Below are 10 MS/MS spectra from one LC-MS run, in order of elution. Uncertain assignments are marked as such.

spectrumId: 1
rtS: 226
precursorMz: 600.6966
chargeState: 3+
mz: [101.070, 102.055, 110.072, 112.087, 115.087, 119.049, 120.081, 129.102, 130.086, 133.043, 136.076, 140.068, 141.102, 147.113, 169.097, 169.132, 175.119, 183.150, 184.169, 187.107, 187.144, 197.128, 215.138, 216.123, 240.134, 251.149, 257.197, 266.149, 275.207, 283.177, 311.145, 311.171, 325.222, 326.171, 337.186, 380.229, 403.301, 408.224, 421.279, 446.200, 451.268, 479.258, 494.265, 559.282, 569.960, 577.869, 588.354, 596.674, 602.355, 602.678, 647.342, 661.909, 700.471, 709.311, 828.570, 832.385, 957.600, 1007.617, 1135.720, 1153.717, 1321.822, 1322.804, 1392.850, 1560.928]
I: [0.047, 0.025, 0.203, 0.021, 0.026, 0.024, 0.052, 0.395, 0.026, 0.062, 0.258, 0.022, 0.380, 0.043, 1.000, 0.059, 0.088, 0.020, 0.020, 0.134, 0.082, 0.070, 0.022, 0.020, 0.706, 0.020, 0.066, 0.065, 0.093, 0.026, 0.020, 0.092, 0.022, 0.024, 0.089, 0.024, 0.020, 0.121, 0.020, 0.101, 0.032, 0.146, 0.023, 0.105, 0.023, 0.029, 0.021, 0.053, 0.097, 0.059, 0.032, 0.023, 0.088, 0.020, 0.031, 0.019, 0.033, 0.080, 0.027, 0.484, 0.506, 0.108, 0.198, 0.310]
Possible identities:
  PAAPAAPAPVEKTPVKKK (0.99)
Source protein: Histone H1.3 (H1-3, P43277)
Position in protein: 6-23
Species: Mus musculus
Observed mass: 1799.068 Da
Order not fixed by the main ion series: P1-A2, P7-A8, P9-V10, T13-V15
Fragment annotation: 147.113 y(1), 275.207 y(2), 403.301 y(3), 700.471 y(6), 828.570 y(7), 957.600 y(8), 1153.717 y(10), 1321.822 y(12), 1392.850 y(13), 1560.928 y(15), 169.097 b(2), 240.134 b(3), 337.186 b(4), 408.224 b(5), 479.258 b(6), 647.342 b(8), 129.102 y(1)-H2O, 130.086 y(1)-NH3, 257.197 y(2)-H2O, 1135.720 y(10)-H2O, 141.102 a(2), 380.229 a(5), 451.268 a(6), 169.132 PV-CO internal, 197.128 PV internal, 266.149 PAP internal, 311.171 AAPA internal, 325.222 PVK internal, 326.171 PVE internal, 102.055 E immonium

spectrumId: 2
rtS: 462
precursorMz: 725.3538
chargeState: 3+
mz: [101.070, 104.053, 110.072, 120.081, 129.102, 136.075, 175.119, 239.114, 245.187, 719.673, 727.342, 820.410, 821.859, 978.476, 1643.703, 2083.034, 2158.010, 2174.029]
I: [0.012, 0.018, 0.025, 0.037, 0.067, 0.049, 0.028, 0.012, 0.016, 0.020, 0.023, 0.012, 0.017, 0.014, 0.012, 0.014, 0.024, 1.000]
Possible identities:
  RC(cam)NRGELFYGTC(cam)AGPFLR (0.60)
  another sequence or form (0.40)
Observed mass: 2173.040 Da
Fragment annotation: 175.119 y(1), 820.410 y(7), 978.476 y(9), 821.859 b(14)^2, 719.673 precursor-NH3^3, 2174.029 precursor, 120.081 F immonium, 136.075 Y immonium

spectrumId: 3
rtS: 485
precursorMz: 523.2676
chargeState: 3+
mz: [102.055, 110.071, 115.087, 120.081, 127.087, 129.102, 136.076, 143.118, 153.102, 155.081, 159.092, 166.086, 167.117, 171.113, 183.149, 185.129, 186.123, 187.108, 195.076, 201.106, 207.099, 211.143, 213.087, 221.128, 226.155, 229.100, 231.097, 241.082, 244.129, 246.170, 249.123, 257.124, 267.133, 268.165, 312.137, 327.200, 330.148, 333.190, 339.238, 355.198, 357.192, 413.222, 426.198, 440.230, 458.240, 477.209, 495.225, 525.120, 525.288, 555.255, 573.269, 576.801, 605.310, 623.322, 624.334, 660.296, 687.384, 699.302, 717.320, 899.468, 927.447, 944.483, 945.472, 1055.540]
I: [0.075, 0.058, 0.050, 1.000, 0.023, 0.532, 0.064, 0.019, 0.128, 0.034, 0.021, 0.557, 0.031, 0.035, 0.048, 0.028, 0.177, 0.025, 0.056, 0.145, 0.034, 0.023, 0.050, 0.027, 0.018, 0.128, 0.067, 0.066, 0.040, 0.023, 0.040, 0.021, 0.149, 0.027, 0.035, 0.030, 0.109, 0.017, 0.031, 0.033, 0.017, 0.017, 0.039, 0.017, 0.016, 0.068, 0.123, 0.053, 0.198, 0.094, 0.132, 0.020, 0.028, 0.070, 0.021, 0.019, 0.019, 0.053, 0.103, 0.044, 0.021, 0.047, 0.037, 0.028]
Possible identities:
  EEGKFSGPLKPMTF (0.90)
Source protein: Cadherin-17 (Cdh17, Q9R100)
Position in protein: 22-35
Species: Mus musculus
Observed mass: 1566.781 Da
Order not fixed by the main ion series: E1-L9, P11-M12
Fragment annotation: 166.086 y(1), 267.133 y(2), 495.225 y(4), 623.322 y(5), 945.472 b(9), 249.123 y(2)-H2O, 605.310 y(5)-H2O, 241.082 b(2)-H2O, 426.198 b(4)-H2O, 573.269 b(5)-H2O, 660.296 b(6)-H2O, 717.320 b(7)-H2O, 927.447 b(9)-H2O, 576.801 b(11)-H2O^2, 102.055 a(1), 231.097 a(2), 127.087 GP-CO internal, 155.081 GP internal, 183.149 PL-CO internal, 186.123 GK internal, 201.106 PM-CO internal, 211.143 PL internal, 226.155 KP internal, 229.100 PM internal, 268.165 GPL internal, 312.137 PMT-H2O internal, 330.148 PMT internal, 333.190 GKF internal, 339.238 PLK internal, 355.198 SGPL internal, 357.192 KPM internal, 458.240 KPMT internal, 120.081 F immonium

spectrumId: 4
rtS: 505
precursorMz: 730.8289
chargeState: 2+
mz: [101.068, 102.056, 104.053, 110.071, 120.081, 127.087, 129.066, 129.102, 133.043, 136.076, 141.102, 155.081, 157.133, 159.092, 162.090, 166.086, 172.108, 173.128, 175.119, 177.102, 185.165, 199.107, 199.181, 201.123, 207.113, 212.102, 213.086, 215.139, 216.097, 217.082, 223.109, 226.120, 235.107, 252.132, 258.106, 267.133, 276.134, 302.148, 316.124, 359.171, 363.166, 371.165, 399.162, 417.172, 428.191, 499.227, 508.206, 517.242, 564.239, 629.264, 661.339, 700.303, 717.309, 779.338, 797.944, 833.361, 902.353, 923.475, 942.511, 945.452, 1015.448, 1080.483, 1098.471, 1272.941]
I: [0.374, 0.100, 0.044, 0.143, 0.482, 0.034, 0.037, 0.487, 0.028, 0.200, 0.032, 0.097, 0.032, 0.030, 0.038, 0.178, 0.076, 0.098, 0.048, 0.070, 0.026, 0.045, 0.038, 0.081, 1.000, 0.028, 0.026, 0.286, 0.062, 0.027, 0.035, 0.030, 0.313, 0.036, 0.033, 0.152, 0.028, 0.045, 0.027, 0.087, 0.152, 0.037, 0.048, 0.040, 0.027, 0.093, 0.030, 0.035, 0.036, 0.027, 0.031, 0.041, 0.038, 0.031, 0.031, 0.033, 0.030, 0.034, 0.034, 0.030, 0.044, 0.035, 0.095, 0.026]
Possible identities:
  SFQPGFGSAGGSNTF (0.90)
Source protein: Keratin, type II cytoskeletal 8 (Krt8, P11679)
Position in protein: 447-461
Species: Mus musculus
Observed mass: 1459.643 Da
Order not fixed by the main ion series: S1-F2, P4-G5, F6-N13
Fragment annotation: 166.086 y(1), 267.133 y(2), 235.107 b(2), 363.166 b(3), 517.242 b(5), 508.206 y(5)-NH3, 564.239 y(6)-H2O, 779.338 y(9)-H2O, 499.227 b(5)-H2O, 207.113 a(2), 127.087 PG-CO internal, 129.066 AG internal, 155.081 PG internal, 216.097 NT internal, 226.120 QP internal, 276.134 FQ internal, 302.148 PGF internal, 316.124 GGSN internal, 359.171 PGFG internal, 120.081 F immonium

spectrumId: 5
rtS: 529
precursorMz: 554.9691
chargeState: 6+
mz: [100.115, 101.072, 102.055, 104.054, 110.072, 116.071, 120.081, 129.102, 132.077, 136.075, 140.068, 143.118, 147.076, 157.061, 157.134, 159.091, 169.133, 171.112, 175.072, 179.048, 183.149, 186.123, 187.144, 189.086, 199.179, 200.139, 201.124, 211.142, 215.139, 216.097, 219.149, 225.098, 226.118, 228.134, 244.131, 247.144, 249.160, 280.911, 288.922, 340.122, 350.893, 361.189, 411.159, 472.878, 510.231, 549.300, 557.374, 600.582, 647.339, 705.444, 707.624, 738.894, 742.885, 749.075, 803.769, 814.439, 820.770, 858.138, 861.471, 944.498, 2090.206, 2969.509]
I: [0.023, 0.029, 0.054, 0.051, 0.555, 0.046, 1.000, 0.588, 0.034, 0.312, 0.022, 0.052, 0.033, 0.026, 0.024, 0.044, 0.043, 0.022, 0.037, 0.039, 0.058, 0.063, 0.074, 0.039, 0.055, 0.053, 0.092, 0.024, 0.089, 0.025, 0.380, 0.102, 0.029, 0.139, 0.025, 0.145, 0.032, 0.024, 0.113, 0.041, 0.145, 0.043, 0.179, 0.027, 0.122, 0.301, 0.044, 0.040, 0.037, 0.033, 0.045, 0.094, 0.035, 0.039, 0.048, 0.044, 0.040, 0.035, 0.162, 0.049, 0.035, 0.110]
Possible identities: unidentified
Observed mass: 3323.771 Da

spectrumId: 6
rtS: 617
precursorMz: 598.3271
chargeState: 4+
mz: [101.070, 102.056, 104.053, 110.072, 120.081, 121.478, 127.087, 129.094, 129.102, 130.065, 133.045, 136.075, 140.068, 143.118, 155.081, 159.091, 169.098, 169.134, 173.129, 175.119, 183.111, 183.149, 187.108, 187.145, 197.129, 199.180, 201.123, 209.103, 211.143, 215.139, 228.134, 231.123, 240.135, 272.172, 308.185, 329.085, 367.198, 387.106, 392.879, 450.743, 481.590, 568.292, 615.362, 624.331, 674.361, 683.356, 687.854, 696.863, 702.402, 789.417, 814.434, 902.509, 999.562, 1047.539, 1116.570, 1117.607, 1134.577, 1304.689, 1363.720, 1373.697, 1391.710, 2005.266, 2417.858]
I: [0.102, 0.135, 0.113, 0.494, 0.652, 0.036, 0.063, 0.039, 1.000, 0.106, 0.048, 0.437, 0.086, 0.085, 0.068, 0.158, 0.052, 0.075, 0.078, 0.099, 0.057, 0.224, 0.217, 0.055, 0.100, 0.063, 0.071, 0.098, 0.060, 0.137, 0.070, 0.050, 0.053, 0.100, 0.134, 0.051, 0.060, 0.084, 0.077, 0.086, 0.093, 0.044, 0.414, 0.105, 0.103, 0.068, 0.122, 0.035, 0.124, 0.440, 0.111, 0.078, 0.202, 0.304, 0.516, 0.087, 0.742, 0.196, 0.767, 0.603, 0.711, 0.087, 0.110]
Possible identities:
  RRTFGGAPGFSLGSPLSSPVFPR (0.99)
Source protein: Desmin (Des, P31001)
Position in protein: 15-37
Species: Mus musculus
Observed mass: 2389.279 Da
Order not fixed by the main ion series: R1-G9, P19-F21
Fragment annotation: 175.119 y(1), 272.172 y(2), 615.362 y(5), 308.185 y(5)^2, 702.402 y(6), 789.417 y(7), 902.509 y(8), 999.562 y(9), 450.743 b(9)^2, 1047.539 b(10), 1134.577 b(11), 624.331 b(12)^2, 1304.689 b(13), 1391.710 b(14), 814.434 y(16)-NH3^2, 1116.570 b(11)-H2O, 1373.697 b(14)-H2O, 687.854 b(14)-NH3^2, 1363.720 a(14), 127.087 PG-CO internal, 155.081 PG internal, 169.098 AP internal, 169.134 PV-CO internal, 173.129 SL-CO internal, 183.111 SL-H2O internal, 183.149 PL-CO internal, 197.129 PV internal, 201.123 SL internal, 211.143 PL internal, 120.081 F immonium

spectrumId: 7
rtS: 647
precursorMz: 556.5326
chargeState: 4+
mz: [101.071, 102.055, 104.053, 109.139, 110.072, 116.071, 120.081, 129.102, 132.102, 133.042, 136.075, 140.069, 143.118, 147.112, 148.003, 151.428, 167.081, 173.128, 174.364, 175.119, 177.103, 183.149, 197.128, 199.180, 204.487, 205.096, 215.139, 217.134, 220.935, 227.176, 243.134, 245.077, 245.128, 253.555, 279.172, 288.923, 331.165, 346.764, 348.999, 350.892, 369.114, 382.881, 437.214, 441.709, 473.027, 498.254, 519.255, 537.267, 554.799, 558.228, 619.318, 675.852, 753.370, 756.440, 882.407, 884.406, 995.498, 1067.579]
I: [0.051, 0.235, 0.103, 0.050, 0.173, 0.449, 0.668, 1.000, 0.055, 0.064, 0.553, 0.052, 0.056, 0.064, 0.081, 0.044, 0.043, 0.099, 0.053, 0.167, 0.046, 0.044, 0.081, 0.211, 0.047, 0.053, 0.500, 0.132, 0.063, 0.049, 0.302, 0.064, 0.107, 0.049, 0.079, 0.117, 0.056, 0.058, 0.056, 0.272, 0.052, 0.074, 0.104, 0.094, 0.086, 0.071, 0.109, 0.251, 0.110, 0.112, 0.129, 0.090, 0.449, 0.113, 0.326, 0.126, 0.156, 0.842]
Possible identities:
  DGKTLNDELEIIEGMKFDR (0.90)
Source protein: 60 kDa heat shock protein, mitochondrial (Hspd1, P63038)
Position in protein: 203-221
Species: Mus musculus
Observed mass: 2222.101 Da
Order not fixed by the main ion series: D1-E8, G14-K16, F17-D18
Fragment annotation: 175.119 y(1), 437.214 y(3), 753.370 y(6), 882.407 y(7), 441.709 y(7)^2, 995.498 y(8), 498.254 y(8)^2, 554.799 y(9)^2, 619.318 y(10)^2, 675.852 y(11)^2, 102.055 E immonium, 104.053 M immonium, 120.081 F immonium

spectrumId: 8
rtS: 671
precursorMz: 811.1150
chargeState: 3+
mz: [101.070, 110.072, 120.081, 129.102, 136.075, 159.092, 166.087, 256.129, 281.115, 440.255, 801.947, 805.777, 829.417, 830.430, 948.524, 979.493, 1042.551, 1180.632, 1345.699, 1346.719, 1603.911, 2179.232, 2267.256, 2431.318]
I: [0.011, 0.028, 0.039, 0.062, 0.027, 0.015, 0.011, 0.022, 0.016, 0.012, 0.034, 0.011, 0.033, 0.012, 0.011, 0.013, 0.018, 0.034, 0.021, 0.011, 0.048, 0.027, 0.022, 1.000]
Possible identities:
  (ac)-ASPLRFDGRVVLVTGAGGGLGRAY (0.60)
  another sequence or form (0.40)
Observed mass: 2430.323 Da
Fragment annotation: 979.493 y(11), 801.947 y(17)^2, 829.417 b(7), 1042.551 b(9), 2179.232 b(22), 2431.318 precursor, 120.081 F immonium, 136.075 Y immonium

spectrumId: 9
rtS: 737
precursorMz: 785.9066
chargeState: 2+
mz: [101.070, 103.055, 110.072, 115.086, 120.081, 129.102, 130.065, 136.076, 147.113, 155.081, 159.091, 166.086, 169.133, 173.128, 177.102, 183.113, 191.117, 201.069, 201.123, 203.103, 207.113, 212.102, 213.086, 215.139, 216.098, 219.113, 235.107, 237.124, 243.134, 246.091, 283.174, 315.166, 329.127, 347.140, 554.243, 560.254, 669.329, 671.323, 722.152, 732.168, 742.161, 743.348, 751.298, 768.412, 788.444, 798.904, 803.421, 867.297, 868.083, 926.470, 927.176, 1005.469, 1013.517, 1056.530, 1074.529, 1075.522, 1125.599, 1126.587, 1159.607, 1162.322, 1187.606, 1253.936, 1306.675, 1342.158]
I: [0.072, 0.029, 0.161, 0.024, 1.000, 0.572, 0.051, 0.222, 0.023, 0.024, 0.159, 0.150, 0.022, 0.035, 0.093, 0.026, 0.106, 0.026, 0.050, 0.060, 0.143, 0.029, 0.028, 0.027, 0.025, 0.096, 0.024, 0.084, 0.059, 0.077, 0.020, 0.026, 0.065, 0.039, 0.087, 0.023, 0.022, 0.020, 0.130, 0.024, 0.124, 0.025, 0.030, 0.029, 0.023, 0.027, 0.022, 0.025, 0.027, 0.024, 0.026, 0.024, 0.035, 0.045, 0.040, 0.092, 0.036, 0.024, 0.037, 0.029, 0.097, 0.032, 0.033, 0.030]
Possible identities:
  MNTVLSRANSLFAF (0.90)
Source protein: Signal peptidase complex subunit 3 (Spcs3, Q6ZWQ7)
Position in protein: 1-14
Species: Mus musculus
Observed mass: 1569.799 Da
Order not fixed by the main ion series: M1-N2, L5-S10
Fragment annotation: 166.086 y(1), 237.124 y(2), 1125.599 y(10), 246.091 b(2), 347.140 b(3), 1074.529 b(10), 1187.606 b(11), 219.113 y(2)-H2O, 329.127 b(3)-H2O, 1056.530 b(10)-H2O, 315.166 NTV internal, 120.081 F immonium

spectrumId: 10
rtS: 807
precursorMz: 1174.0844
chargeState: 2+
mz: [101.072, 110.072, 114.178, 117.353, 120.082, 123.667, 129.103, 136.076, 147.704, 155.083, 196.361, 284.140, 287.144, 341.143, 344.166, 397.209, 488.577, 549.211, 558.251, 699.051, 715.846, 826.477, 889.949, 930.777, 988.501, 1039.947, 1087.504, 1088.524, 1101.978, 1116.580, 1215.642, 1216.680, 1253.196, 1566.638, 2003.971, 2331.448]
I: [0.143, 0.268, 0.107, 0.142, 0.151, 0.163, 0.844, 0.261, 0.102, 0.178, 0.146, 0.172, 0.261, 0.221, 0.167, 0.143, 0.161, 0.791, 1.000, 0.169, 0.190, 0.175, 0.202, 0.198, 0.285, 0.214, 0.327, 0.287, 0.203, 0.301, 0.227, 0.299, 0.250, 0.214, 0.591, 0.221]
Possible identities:
  (ac)-MLGPEGGEGYVVKLRGLPWSC(cam) (0.90)
Source protein: Heterogeneous nuclear ribonucleoprotein F (Hnrnpf, Q9Z2X1)
Position in protein: 2-22
Species: Mus musculus
Observed mass: 2346.154 Da
Order not fixed by the main ion series: M1-L2, P4-V12, L14-L17, P18-C21
Fragment annotation: 549.211 y(4), 988.501 y(8), 1116.580 y(9), 2003.971 y(18), 287.144 b(2), 344.166 b(3), 341.143 GPEG internal, 397.209 LGPE internal, 136.076 Y immonium

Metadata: Sample from Mus musculus. Digestion enzyme: none used. Data were collected on Q Exactive.